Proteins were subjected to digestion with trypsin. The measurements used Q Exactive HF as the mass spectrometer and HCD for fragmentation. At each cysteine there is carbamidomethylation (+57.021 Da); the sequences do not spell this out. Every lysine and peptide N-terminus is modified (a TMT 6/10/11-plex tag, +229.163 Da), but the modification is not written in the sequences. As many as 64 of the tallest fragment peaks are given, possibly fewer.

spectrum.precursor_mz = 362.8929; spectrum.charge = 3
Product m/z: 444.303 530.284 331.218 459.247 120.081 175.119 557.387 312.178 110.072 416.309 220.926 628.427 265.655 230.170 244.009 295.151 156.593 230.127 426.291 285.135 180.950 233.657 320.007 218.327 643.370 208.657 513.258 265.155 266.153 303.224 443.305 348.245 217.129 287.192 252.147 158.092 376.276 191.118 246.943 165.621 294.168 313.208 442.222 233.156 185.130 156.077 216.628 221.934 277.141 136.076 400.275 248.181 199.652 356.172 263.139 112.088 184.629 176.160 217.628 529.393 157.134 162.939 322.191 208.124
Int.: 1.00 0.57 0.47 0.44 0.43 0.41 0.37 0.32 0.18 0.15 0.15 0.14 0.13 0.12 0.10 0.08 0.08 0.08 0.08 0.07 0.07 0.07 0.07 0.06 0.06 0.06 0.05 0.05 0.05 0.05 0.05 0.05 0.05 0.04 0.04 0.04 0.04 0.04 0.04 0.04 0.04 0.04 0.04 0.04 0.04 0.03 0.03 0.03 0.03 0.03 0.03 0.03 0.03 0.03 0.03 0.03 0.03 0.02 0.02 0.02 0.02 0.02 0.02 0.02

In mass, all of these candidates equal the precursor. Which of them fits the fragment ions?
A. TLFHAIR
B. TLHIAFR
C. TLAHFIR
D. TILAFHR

Which one? D, TILAFHR. Matched b and y fragment ions: 5 for A, 5 for B, 5 for C and 12 for D.

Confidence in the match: high
Ion assignments: {"y1": 175.119, "y2": 312.178, "y2++": 156.593, "y3": 459.247, "y3++": 230.127, "y4": 530.284, "y5": 643.370, "y5++": 322.191, "b1": 331.218, "b2": 444.303, "b3": 557.387, "b4": 628.427, "y1-NH3": 158.092, "y2-H2O": 294.168, "y2-NH3": 295.151, "y3-NH3": 442.222, "y4-NH3": 513.258, "b2-H2O": 426.291, "a1": 303.224, "a2": 416.309, "a3": 529.393, "int LA-CO": 157.134, "int LA": 185.130, "int FH": 285.135, "int AFH": 356.172, "immonium H": 110.072, "immonium R-NH3": 112.088, "immonium F": 120.081, "tag ion": 230.170}